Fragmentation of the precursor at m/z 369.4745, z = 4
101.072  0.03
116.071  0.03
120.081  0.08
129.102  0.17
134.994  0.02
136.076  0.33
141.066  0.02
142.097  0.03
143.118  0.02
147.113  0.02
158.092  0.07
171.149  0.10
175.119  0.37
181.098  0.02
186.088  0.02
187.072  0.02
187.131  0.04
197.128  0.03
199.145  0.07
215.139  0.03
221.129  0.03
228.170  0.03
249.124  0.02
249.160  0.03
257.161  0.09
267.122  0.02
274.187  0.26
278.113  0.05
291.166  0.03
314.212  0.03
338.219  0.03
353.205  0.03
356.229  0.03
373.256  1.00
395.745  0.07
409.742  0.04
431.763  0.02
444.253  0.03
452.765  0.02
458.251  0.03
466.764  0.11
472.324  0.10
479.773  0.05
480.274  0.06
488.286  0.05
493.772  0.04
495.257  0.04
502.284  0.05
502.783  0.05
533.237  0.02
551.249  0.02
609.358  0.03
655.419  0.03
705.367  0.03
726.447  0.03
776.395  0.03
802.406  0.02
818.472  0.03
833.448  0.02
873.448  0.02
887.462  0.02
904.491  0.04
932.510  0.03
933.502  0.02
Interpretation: VKKGEIYNAVVVR 98%
Modified residues: none | Molecular formula: C67H115N19O18 | Theoretical neutral mass: 1473.8667 Da | Error: +1.5 ppm | Intensity explained: 69% | Bonds covered: 8 of 12 | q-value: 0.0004 | Protein's organism: Burkholderia thailandensis
Peak labels: 136.08 is Imm-Y, 158.09 is y1-NH3, 171.15 is internal VV-CO, 175.12 is y1, 186.09 is internal NA, 187.07 is internal GE, 187.13 is y3^2, 199.15 is internal VV, 228.17 is b2, 257.16 is y2-NH3, 274.19 is y2, 278.11 is internal YN, 356.23 is y3-NH3, 373.26 is y3, 409.74 is b7^2, 458.25 is b8-NH3^2, 466.76 is b8^2, 472.32 is y4, 493.77 is b9-NH3^2, 502.28 is b9^2, 502.78 is b9^2 isotope, 655.42 is b6, 818.47 is b7, 932.51 is b8

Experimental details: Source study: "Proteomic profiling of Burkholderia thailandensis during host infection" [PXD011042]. Species in the dataset: Homo sapiens and Burkholderia thailandensis. Sample conditions: extract: total lysate (input); fraction: gel band 10. The proteins underwent trypsin digestion. Instrument = Q Exactive.